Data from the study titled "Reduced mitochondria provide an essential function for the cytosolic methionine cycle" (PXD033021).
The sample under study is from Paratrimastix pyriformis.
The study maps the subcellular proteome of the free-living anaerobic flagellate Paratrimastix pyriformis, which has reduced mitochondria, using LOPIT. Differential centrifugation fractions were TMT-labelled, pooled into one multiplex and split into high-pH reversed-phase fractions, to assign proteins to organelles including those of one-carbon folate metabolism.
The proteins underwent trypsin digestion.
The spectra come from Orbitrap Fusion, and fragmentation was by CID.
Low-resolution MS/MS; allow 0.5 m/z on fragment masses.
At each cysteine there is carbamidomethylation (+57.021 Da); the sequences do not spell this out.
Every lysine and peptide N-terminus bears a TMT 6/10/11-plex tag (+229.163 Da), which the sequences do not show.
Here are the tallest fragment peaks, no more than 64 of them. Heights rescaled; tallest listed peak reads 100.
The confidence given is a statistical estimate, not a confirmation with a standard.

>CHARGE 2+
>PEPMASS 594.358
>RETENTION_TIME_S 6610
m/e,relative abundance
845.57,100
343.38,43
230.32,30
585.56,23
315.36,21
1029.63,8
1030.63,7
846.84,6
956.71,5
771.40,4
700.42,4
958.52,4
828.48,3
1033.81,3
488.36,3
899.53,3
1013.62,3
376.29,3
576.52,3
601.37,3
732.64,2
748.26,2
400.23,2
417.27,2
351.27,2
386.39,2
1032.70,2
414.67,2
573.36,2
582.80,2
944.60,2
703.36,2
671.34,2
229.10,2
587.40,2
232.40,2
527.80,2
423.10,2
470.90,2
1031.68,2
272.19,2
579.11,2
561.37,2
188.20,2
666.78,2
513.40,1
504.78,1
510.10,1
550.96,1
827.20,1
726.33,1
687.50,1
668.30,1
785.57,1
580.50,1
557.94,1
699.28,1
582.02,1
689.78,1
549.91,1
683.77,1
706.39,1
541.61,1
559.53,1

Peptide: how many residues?
It has 10 residues.

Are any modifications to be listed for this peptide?
Nope.

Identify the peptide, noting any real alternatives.
  LPFLAGAGGR (prob. 99%)

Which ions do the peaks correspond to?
{"315.36": "a1", "343.38": "b1", "400.23": "y5-17", "417.27": "y5", "488.36": "y6", "585.56": "prec-18^2", "601.37": "y7", "700.42": "b4", "748.26": "y8", "771.40": "b5", "845.57": "y9", "899.53": "b7", "956.71": "b8", "1013.62": "b9"}

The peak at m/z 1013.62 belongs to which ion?
That's b9 at m/z 1013.62, in other words the first 9 residues (LPFLAGAGG), charge 1+.

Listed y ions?
y5, y6, y7, y8 and y9.